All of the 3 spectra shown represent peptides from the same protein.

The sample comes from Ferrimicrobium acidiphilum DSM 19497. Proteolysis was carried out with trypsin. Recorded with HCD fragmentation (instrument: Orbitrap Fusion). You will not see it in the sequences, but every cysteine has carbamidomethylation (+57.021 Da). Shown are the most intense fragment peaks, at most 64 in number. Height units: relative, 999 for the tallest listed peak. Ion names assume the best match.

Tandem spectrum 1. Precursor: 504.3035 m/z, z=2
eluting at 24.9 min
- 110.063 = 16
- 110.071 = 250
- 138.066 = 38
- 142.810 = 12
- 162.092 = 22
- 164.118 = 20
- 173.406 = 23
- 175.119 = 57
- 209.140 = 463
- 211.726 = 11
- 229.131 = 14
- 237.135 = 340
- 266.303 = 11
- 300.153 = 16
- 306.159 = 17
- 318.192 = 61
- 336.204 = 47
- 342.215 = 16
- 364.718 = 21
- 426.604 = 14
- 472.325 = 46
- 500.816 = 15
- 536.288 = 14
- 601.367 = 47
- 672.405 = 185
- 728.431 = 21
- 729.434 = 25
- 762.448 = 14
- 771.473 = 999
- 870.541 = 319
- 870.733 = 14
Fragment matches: 175.119 -> y1 +R, 472.325 -> y4 +LLA, 601.367 -> y5 +E, 672.405 -> y6 +A, 771.473 -> y7 +V, 870.541 -> y8 +V, 237.135 -> b2 +HV, 336.204 -> b3 +V, 536.288 -> b5 +AE, 762.448 -> b7 +LL, 229.131 -> y2-NH3, 342.215 -> y3-NH3, 318.192 -> b3-H2O, 209.140 -> a2, 110.071 -> imm H
Candidates:
* HVVAELLAR: 99%

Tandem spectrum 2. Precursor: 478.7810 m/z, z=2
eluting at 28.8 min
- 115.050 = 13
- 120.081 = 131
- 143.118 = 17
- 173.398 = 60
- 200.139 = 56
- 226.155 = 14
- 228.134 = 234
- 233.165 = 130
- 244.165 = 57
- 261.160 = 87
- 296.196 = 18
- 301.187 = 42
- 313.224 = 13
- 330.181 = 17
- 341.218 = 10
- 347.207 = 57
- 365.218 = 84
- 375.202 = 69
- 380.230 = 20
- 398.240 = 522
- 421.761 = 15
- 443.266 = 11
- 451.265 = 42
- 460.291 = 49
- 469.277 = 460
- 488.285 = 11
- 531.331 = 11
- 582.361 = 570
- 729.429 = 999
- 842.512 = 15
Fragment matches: 244.165 -> y2 +PK, 301.187 -> y3 +G, 398.240 -> y4 +P, 469.277 -> y5 +A, 582.361 -> y6 +L, 729.429 -> y7 +F, 365.218 -> y7²⁺, 842.512 -> y8 +I, 421.761 -> y8²⁺, 115.050 -> b2 +GG, 228.134 -> b3 +I, 375.202 -> b4 +F, 488.285 -> b5 +L, 226.155 -> y2-H2O, 380.230 -> y4-H2O, 200.139 -> a3, 347.207 -> a4, 460.291 -> a5, 233.165 -> internal-IF-CO, 261.160 -> internal-IF, 120.081 -> imm F
Candidates:
* GGIFLAPGPK: 99%

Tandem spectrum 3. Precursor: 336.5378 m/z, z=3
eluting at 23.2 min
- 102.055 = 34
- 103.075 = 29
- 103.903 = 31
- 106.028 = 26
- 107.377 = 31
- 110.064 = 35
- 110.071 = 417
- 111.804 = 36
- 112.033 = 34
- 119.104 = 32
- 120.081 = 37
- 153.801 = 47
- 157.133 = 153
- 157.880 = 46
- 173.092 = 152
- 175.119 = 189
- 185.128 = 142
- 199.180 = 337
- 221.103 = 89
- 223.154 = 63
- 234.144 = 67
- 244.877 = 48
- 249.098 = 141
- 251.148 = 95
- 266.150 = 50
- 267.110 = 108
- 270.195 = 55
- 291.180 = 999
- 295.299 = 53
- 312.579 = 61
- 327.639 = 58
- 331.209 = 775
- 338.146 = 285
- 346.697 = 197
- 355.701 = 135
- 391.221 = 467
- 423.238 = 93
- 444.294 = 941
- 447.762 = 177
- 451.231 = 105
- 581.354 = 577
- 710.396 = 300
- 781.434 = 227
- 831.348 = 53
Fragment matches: 175.119 -> y1 +R, 331.209 -> y3 +GV, 444.294 -> y4 +L, 581.354 -> y5 +H, 291.180 -> y5²⁺, 710.396 -> y6 +E, 355.701 -> y6²⁺, 781.434 -> y7 +A, 391.221 -> y7²⁺, 447.762 -> y8²⁺ +L, 346.697 -> y6-H2O²⁺, 199.180 -> a2, 157.133 -> internal-LA-CO, 185.128 -> internal-LA, 249.098 -> internal-EH-H2O, 267.110 -> internal-EH, 338.146 -> internal-AEH, 451.231 -> internal-LAEH, 102.055 -> imm E, 110.071 -> imm H
Candidates:
* LLAEHLGVR: 99%

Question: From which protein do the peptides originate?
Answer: NAD dependent epimerase/dehydratase family protein (FEAC_21240, A0A0D8FSM1).

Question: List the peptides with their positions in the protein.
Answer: HVVAELLAR (15-23), LLAEHLGVR (78-86), GGIFLAPGPK (177-186).

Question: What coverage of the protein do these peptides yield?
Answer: The covered part amounts to 28 of 333 residues (8%).